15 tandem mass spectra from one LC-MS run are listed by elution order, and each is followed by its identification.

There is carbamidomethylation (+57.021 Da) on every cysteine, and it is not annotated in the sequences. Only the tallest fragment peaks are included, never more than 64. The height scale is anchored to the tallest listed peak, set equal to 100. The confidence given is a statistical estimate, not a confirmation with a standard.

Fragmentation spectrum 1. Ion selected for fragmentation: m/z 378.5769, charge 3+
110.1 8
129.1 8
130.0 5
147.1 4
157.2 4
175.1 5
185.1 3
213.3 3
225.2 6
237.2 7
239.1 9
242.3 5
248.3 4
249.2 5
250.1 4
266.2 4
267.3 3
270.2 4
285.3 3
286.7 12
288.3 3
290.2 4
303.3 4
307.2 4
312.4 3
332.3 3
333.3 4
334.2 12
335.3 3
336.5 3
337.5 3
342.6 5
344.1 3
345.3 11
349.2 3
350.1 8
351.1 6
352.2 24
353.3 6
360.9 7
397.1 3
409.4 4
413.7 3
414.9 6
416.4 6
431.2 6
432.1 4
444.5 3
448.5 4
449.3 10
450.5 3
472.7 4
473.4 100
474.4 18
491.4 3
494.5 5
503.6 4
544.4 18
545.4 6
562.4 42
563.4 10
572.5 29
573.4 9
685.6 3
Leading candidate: HTLPLVGLRK
P(correct): 99%
Close rivals: none in contention
Modifications: none
Error: +0.7 ppm
Measured neutral mass: 1132.709 Da
Residues the ladder does not order: H1-T2, G7-L8
Annotation:
147.1	y(1)
303.3	y(2)
473.4	y(4)
572.5	y(5)
286.7	y(5)++
685.6	y(6)
239.1	b(2)
352.2	b(3)
449.3	b(4)
562.4	b(5)
129.1	y(1)-H2O
285.3	y(2)-H2O
334.2	b(3)-H2O
544.4	b(5)-H2O
353.3	b(3) isotope
450.5	b(4) isotope
474.4	y(4) isotope
545.4	b(5)-H2O isotope
563.4	b(5) isotope
573.4	y(5) isotope

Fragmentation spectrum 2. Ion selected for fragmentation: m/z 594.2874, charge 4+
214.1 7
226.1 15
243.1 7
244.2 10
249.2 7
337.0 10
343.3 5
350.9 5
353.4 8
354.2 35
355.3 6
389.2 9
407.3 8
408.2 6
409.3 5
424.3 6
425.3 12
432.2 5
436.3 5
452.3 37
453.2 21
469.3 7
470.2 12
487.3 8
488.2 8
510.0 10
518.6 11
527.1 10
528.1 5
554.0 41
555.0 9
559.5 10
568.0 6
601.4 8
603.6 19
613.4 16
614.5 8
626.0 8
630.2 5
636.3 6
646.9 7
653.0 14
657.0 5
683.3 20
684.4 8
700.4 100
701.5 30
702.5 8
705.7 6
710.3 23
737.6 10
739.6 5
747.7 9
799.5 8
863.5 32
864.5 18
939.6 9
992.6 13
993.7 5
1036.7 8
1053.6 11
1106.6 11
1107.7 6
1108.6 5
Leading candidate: QNQVKDNENVVNEYSSHLEK
P(correct): 99%
Close rivals: none in contention
Modifications: none
Error: +0.3 ppm
Measured neutral mass: 2373.120 Da
Residues the ladder does not order: Q1-N2, Q3-E8, S16-H17, L18-K20
Annotation:
389.2	y(3)
613.4	y(5)
700.4	y(6)
350.9	y(6)++
863.5	y(7)
992.6	y(8)
1106.6	y(9)
554.0	y(9)++
603.6	y(10)++
653.0	y(11)++
710.3	y(12)++
243.1	b(2)
226.1	b(2)-NH3
354.2	b(3)-NH3
452.3	b(4)-H2O
939.6	b(8)-NH3
1053.6	b(9)-NH3
343.3	a(3)
799.5	a(7)
355.3	b(3)-NH3 isotope
614.5	y(5) isotope
701.5	y(6) isotope
864.5	y(7) isotope
1107.7	y(9) isotope

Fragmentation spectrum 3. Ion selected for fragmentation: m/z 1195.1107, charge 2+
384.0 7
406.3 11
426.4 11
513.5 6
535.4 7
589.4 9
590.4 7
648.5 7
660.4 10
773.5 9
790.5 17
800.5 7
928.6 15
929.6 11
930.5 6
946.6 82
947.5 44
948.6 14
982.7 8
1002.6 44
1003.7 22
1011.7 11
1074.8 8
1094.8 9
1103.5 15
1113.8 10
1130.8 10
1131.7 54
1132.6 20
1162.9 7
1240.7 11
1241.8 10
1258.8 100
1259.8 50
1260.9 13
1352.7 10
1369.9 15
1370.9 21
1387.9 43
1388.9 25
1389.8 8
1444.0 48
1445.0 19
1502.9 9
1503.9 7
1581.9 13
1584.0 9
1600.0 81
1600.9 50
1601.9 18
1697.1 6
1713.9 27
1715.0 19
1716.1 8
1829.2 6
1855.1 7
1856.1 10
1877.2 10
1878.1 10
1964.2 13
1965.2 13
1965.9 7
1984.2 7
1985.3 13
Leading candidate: AIKISYNPDEPSKPSNIESATK
P(correct): 99%
Close rivals: none in contention
Modifications: none
Error: -4.4 ppm
Measured neutral mass: 2388.207 Da
Residues the ladder does not order: A1-I4, P11-S12, P14-I17, S19-K22
Annotation:
406.3	y(4)
535.4	y(5)
946.6	y(9)
1074.8	y(10)
1258.8	y(12)
1387.9	y(13)
1502.9	y(14)
1600.0	y(15)
800.5	y(15)++
1713.9	y(16)
1877.2	y(17)
1964.2	y(18)
982.7	y(18)++
426.4	b(4)
513.5	b(5)
790.5	b(7)
1002.6	b(9)
1131.7	b(10)
1855.1	b(17)
1984.2	b(18)
928.6	y(9)-H2O
1240.7	y(12)-H2O
1369.9	y(13)-H2O
1581.9	y(15)-H2O
773.5	b(7)-NH3
947.5	y(9) isotope
1003.7	b(9) isotope
1132.6	b(10) isotope
1241.8	y(12)-H2O isotope
1259.8	y(12) isotope
1388.9	y(13) isotope
1503.9	y(14) isotope
1600.9	y(15) isotope
1715.0	y(16) isotope
1856.1	b(17) isotope
1878.1	y(17) isotope
1965.2	y(18) isotope

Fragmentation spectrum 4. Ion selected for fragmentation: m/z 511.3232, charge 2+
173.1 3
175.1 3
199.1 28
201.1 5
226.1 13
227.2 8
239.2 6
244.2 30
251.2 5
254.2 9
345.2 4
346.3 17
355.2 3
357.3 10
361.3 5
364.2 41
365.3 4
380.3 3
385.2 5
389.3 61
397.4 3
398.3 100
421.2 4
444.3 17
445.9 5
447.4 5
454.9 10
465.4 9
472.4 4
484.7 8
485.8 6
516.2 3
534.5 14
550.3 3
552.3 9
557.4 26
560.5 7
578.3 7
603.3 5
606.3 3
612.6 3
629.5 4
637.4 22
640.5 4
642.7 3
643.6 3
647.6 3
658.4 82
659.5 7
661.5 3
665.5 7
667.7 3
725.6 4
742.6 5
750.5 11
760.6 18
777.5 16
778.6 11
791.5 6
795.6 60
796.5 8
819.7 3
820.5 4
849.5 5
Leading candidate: LIHTLSLPK
P(correct): 99%
Close rivals: none in contention
Modifications: none
Error: -1.3 ppm
Measured neutral mass: 1020.632 Da
Residues the ladder does not order: P8-K9
Annotation:
244.2	y(2)
357.3	y(3)
444.3	y(4)
557.4	y(5)
658.4	y(6)
795.6	y(7)
398.3	y(7)++
454.9	y(8)++
364.2	b(3)
465.4	b(4)
578.3	b(5)
665.5	b(6)
226.1	y(2)-H2O
640.5	y(6)-H2O
777.5	y(7)-H2O
346.3	b(3)-H2O
447.4	b(4)-H2O
560.5	b(5)-H2O
760.6	b(7)-H2O
199.1	a(2)
750.5	a(7)
365.3	b(3) isotope
659.5	y(6) isotope
796.5	y(7) isotope

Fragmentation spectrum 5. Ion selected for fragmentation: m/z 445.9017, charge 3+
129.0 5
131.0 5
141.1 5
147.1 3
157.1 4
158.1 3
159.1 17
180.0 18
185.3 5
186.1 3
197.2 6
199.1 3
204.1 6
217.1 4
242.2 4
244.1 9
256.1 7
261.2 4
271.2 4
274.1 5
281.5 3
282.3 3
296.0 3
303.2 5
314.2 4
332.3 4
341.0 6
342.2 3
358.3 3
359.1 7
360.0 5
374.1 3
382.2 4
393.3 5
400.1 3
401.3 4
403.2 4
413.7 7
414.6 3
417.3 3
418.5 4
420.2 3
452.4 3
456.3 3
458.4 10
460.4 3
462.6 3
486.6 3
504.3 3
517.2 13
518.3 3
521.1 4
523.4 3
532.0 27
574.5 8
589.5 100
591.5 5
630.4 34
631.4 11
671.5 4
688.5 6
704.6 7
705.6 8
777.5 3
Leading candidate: GTDFNLNELKGK
P(correct): 99%
Close rivals: none in contention
Modifications: none
Error: +0.2 ppm
Measured neutral mass: 1334.683 Da
Residues the ladder does not order: G1-T2, E8-L9
Annotation:
147.1	y(1)
204.1	y(2)
332.3	y(3)
574.5	y(5)
688.5	y(6)
401.3	y(7)++
458.4	y(8)++
532.0	y(9)++
589.5	y(10)++
159.1	b(2)
274.1	b(3)
141.1	b(2)-H2O
403.2	b(4)-H2O
517.2	b(5)-H2O
518.3	b(5)-H2O isotope

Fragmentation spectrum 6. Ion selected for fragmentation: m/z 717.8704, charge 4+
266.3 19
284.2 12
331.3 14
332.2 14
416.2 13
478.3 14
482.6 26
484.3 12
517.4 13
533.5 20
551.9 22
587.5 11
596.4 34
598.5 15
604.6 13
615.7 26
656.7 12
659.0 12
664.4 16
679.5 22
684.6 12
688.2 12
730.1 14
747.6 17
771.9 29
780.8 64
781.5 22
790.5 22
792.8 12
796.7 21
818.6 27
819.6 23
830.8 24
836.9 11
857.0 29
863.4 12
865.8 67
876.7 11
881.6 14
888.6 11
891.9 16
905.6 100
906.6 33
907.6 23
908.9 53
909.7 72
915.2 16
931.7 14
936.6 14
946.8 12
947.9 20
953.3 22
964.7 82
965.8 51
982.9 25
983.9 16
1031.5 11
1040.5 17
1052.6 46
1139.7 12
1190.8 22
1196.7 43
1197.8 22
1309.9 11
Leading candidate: KIFTNDADFSGITNDHKPAVSQVVHK
P(correct): 99%
Close rivals: none in contention
Modifications: none
Error: -1.4 ppm
Measured neutral mass: 2867.452 Da
Residues the ladder does not order: K1-A7, N14-D15, H16-K17, P18-A19, V20-Q22, H25-K26
Annotation:
284.2	y(2)
482.6	y(4)
796.7	y(7)
964.7	y(9)
615.7	y(11)++
730.1	y(13)++
780.8	y(14)++
865.8	y(16)++
982.9	y(18)++
1040.5	y(19)++
790.5	b(7)
905.6	b(8)
1052.6	b(9)
1139.7	b(10)
1196.7	b(11)
953.3	b(17)++
266.3	y(2)-H2O
679.5	y(6)-H2O
587.5	b(5)-NH3
888.6	b(8)-NH3
906.6	b(8) isotope
965.8	y(9) isotope
1197.8	b(11) isotope

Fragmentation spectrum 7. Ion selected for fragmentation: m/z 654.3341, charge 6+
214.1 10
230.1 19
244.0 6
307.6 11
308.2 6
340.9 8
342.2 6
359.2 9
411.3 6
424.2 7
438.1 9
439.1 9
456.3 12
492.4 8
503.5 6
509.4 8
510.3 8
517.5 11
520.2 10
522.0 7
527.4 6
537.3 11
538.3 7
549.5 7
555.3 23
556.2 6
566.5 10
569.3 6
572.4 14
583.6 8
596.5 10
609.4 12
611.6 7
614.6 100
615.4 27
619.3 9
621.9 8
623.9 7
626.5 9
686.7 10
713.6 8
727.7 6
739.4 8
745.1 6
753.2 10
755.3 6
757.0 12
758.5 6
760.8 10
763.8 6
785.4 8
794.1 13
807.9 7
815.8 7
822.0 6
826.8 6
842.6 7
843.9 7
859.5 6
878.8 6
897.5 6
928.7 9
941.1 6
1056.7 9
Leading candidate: DNENVVNEYSSHLEKHQLYIHETVNSNIPTKLR
P(correct): 90%
Close rivals: none in contention
Modifications: none
Error: +4.0 ppm
Measured neutral mass: 3919.961 Da
Residues the ladder does not order: D1-N2, N4-V5, V6-N7, E8-H21, E22-V24, S26-N27, T30-R33
Annotation:
517.5	y(4)
614.6	y(5)
727.7	y(6)
928.7	y(8)
522.0	y(9)++
686.7	y(12)++
230.1	b(2)
359.2	b(3)
572.4	b(5)
785.4	b(7)
596.5	y(5)-H2O
342.2	b(3)-NH3
456.3	b(4)-NH3
555.3	b(5)-NH3
897.5	b(8)-NH3
556.2	b(5)-NH3 isotope
615.4	y(5) isotope

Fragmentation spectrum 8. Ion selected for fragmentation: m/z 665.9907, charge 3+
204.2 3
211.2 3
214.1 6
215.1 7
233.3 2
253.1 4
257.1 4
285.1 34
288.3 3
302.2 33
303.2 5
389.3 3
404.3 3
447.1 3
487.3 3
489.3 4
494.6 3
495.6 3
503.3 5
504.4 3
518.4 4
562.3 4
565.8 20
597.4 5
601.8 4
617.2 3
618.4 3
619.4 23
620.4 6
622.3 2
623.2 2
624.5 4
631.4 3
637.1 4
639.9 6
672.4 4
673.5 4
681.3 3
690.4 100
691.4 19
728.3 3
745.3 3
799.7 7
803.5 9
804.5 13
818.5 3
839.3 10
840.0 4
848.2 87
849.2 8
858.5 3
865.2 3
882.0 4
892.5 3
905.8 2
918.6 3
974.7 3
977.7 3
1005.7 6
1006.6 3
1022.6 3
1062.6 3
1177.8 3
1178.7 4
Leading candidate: WDPYKQGFGNIATNAEGK
P(correct): 99%
Close rivals: none in contention
Modifications: none
Error: +0.8 ppm
Measured neutral mass: 1994.950 Da
Residues the ladder does not order: W1-D2, P3-Y4, K5-Q6, G7-F8, G9-N10, I11-A12, A15-E16, G17-K18
Annotation:
204.2	y(2)
404.3	y(4)
518.4	y(5)
619.4	y(6)
803.5	y(8)
974.7	y(10)
1178.7	y(12)
848.2	y(16)++
565.8	y(16)+++
302.2	b(2)
562.3	b(4)
818.5	b(6)
1022.6	b(8)
597.4	b(10)++
690.4	y(7) or b(5)
839.3	y(16)-H2O++ or y(16)-NH3++
620.4	y(6) isotope

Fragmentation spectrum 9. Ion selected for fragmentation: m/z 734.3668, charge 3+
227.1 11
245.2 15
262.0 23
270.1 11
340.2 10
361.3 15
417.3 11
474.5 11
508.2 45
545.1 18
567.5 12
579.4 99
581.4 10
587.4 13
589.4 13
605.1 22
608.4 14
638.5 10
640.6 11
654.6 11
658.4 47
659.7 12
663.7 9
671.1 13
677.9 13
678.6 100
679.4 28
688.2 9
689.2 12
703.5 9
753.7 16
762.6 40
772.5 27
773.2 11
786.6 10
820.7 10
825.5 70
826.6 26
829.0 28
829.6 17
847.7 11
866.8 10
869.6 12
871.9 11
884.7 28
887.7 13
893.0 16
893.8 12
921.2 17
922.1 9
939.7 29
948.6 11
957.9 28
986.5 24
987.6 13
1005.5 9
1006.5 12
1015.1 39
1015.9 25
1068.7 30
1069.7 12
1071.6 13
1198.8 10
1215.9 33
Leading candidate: ATDEQLKTVM(+15.99)ENFVAFVDK
P(correct): 99%
Close rivals: none in contention
Modifications: oxidation on M10
Error: +2.9 ppm
Measured neutral mass: 2200.079 Da
Residues the ladder does not order: A1-T2, V17-K19
Annotation:
361.3	y(3)
508.2	y(4)
579.4	y(5)
678.6	y(6)
825.5	y(7)
939.7	y(8)
1068.7	y(9)
1215.9	y(10)
608.4	y(10)++
772.5	y(13)++
829.0	y(14)++
893.0	y(15)++
957.9	y(16)++
1015.1	y(17)++
417.3	b(4)
658.4	b(6)
786.6	b(7)
887.7	b(8)
986.5	b(9)
567.5	b(10)++
689.2	b(12)++
762.6	b(13)++
847.7	b(15)++
921.2	b(16)++
245.2	y(2)-NH3
270.1	b(3)-H2O
869.6	b(8)-H2O
826.6	y(7) isotope
987.6	b(9) isotope
1069.7	y(9) isotope

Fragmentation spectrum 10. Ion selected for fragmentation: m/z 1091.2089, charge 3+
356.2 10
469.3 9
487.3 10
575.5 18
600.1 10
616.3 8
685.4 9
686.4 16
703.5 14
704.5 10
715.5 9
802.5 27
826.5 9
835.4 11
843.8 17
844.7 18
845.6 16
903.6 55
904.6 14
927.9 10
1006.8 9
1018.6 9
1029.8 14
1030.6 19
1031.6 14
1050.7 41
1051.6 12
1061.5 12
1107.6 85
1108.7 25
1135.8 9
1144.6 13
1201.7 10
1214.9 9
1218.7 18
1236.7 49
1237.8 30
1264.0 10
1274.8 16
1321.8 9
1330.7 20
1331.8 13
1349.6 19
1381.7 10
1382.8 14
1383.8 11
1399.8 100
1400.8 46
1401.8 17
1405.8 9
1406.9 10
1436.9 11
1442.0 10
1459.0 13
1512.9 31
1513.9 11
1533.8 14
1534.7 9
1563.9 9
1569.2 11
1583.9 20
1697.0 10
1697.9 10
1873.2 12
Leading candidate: LLIEMEDWKGDKVMAIYEGFTVQNEANK
P(correct): 99%
Close rivals: none in contention
Modifications: none
Error: +3.3 ppm
Measured neutral mass: 3270.605 Da
Residues the ladder does not order: L1-E4, M5-D7, K9-D11, V13-M14, N24-K28
Annotation:
575.5	y(5)
703.5	y(6)
802.5	y(7)
903.6	y(8)
1050.7	y(9)
1107.6	y(10)
1236.7	y(11)
1399.8	y(12)
1512.9	y(13)
1583.9	y(14)
1214.9	y(21)++
469.3	b(4)
844.7	b(7)
1030.6	b(8)
1330.7	b(11)
1459.0	b(12)
1873.2	b(16)
1018.6	b(17)++
1349.6	b(23)++
685.4	y(6)-H2O
1218.7	y(11)-H2O
1381.7	y(12)-H2O
1382.8	y(12)-NH3
826.5	b(7)-H2O
686.4	y(6)-NH3 or y(18)+++
904.6	y(8) isotope
1031.6	b(8) isotope
1051.6	y(9) isotope
1108.7	y(10) isotope
1237.8	y(11) isotope
1331.8	b(11) isotope
1383.8	y(12)-NH3 isotope
1400.8	y(12) isotope
1513.9	y(13) isotope

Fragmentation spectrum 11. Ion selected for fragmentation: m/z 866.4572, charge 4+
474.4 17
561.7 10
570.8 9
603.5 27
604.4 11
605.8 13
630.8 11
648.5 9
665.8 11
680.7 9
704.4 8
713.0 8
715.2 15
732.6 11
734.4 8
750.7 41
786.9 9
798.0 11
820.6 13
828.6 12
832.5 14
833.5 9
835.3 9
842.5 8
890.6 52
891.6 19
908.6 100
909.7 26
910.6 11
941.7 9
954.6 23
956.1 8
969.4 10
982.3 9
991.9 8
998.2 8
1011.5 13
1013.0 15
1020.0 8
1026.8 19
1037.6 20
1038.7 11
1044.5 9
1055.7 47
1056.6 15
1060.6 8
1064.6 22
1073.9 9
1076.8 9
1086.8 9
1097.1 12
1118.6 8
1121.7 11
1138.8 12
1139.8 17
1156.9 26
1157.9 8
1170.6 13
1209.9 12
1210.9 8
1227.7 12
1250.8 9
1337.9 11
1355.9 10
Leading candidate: QREELGQGLQGVEQKVQSLQATFGTFESLVR
P(correct): 99%
Close rivals: none in contention
Modifications: none
Error: +2.7 ppm
Measured neutral mass: 3461.800 Da
Residues the ladder does not order: Q1-V12, K15-V16, Q17-S18, A21-T22, G24-T25, S28-R31
Annotation:
474.4	y(4)
603.5	y(5)
750.7	y(6)
908.6	y(8)
1055.7	y(9)
1227.7	y(11)
1355.9	y(12)
842.5	y(15)++
956.1	y(17)++
1020.0	y(18)++
648.5	b(12)++
713.0	b(13)++
890.6	b(16)++
998.2	b(18)++
1118.6	b(20)++
1121.7	b(10)-H2O
954.6	b(17)++ or b(26)+++
604.4	y(5) isotope
909.7	y(8) isotope
1056.6	y(9) isotope

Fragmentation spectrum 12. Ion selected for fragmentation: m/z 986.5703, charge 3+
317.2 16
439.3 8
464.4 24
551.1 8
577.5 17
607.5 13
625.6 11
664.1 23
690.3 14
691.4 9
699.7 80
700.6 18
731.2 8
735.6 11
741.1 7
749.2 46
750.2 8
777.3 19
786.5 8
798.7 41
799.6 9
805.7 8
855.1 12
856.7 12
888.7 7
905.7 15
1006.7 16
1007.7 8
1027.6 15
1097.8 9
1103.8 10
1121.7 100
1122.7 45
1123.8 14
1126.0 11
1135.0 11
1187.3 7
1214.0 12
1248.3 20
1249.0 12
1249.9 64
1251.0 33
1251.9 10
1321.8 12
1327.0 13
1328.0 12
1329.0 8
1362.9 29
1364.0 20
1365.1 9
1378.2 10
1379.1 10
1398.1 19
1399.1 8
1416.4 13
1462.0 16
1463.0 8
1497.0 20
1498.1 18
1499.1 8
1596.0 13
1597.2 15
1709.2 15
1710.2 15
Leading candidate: TTVHFNRPFLIAVVLKDTQSIIFLGK
P(correct): 99%
Close rivals: none in contention
Modifications: none
Error: -0.4 ppm
Measured neutral mass: 2956.689 Da
Residues the ladder does not order: T1-H4, F5-R7, P8-F9, Q19-S20, L24-K26
Annotation:
317.2	y(3)
464.4	y(4)
577.5	y(5)
905.7	y(8)
1006.7	y(9)
1121.7	y(10)
1249.9	y(11)
625.6	y(11)++
1362.9	y(12)
1462.0	y(13)
439.3	b(4)
856.7	b(7)
551.1	b(9)++
1327.0	b(11)
664.1	b(11)++
699.7	b(12)++
1497.0	b(13)
749.2	b(13)++
1596.0	b(14)
798.7	b(14)++
1709.2	b(15)
855.1	b(15)++
1135.0	b(20)++
888.7	y(8)-NH3
1126.0	b(20)-H2O++
1378.2	b(24)++ or y(24)++
1007.7	y(9) isotope
1122.7	y(10) isotope
1251.0	y(11) isotope
1328.0	b(11) isotope
1364.0	y(12) isotope
1463.0	y(13) isotope
1498.1	b(13) isotope
1710.2	b(15) isotope

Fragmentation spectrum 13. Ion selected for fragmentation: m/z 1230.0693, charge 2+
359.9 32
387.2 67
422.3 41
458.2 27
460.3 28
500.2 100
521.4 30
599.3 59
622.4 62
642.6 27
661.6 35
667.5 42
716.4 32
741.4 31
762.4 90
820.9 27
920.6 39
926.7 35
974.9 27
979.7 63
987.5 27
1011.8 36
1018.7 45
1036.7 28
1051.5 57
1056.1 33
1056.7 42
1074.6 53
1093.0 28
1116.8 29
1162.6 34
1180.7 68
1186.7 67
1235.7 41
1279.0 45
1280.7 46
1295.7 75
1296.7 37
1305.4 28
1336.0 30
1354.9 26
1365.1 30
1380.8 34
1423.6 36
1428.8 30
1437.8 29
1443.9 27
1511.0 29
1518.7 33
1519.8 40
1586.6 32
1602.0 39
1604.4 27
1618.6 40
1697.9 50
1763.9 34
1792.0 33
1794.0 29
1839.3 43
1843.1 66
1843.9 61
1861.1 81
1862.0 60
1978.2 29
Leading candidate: (-17.03)-QQFLVYCEIDGSGNGWTVFQK
P(correct): 99%
Close rivals: none in contention
Modifications: cyclisation to pyroglutamate on the N-terminus
Error: -0.9 ppm
Measured neutral mass: 2458.124 Da
Residues the ladder does not order: Q1-F3, C7-E8, G11-S12, N14-W16, F19-K21
Annotation:
422.3	y(3)
521.4	y(4)
622.4	y(5)
979.7	y(8)
1036.7	y(9)
1180.7	y(11)
1295.7	y(12)
1697.9	y(15)
1861.1	y(16)
387.2	b(3)
500.2	b(4)
599.3	b(5)
762.4	b(6)
1051.5	b(8)
1423.6	b(12)
1296.7	y(12) isotope
1862.0	y(16) isotope

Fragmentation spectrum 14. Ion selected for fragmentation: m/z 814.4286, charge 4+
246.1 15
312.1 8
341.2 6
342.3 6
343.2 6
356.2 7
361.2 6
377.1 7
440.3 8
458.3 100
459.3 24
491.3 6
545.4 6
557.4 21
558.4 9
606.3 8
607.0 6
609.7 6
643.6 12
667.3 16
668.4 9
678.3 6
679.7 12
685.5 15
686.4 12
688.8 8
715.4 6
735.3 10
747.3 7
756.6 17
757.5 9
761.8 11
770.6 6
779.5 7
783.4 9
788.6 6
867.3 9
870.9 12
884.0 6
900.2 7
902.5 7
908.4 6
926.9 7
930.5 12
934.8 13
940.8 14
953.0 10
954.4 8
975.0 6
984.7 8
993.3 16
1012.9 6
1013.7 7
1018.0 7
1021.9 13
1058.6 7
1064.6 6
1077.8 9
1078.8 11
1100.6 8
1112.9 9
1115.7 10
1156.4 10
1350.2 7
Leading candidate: ASLDRPFTSLESAFYSIVGLSSLGAQVPDVK
P(correct): 99%
Close rivals: none in contention
Modifications: none
Error: -0.5 ppm
Measured neutral mass: 3253.685 Da
Residues the ladder does not order: A1-E11, S12-A13, Y15-V18, S22-G24, V30-K31
Annotation:
246.1	y(2)
361.2	y(3)
458.3	y(4)
557.4	y(5)
685.5	y(6)
756.6	y(7)
1013.7	y(10)
1100.6	y(11)
867.3	y(17)++
940.8	y(18)++
609.7	b(11)++
688.8	b(13)++
993.3	b(18)++
1021.9	b(19)++
440.3	y(4)-H2O
934.8	b(17)-H2O++
1156.4	b(22)-H2O++
459.3	y(4) isotope
558.4	y(5) isotope
757.5	y(7) isotope

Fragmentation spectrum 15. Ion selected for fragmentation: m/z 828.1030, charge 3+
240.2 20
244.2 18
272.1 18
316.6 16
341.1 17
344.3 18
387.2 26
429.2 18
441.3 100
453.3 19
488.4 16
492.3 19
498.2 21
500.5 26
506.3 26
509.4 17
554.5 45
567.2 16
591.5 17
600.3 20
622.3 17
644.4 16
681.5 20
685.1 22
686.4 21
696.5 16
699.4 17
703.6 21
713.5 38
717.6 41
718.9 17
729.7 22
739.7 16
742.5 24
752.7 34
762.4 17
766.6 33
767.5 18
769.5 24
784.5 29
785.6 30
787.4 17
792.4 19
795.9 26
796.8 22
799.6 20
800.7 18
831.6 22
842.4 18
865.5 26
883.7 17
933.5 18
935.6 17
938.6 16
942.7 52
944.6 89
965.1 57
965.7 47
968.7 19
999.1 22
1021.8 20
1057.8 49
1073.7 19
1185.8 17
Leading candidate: LFNDHDQLTDLILLNYIFFK
P(correct): 99%
Close rivals: none in contention
Modifications: none
Error: -2.9 ppm
Measured neutral mass: 2481.287 Da
Residues the ladder does not order: L1-D6, Q7-I12, F18-K20
Annotation:
441.3	y(3)
554.5	y(4)
717.6	y(5)
831.6	y(6)
944.6	y(7)
1057.8	y(8)
742.5	b(6)
713.5	b(12)++
883.7	b(15)++
965.1	b(16)++
1021.8	b(17)++
591.5	b(10)-H2O++

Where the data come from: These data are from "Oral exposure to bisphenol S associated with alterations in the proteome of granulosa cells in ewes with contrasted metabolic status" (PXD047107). Material from Ovis aries was analysed. Sample conditions: strain: Ile-de-France; material: granulosa cells from preovulatory follicles; fraction: gel band 2. Protease: trypsin. Source instrument: LTQ Orbitrap Velos. Fragments were measured at unit resolution, so match them within 0.5 m/z.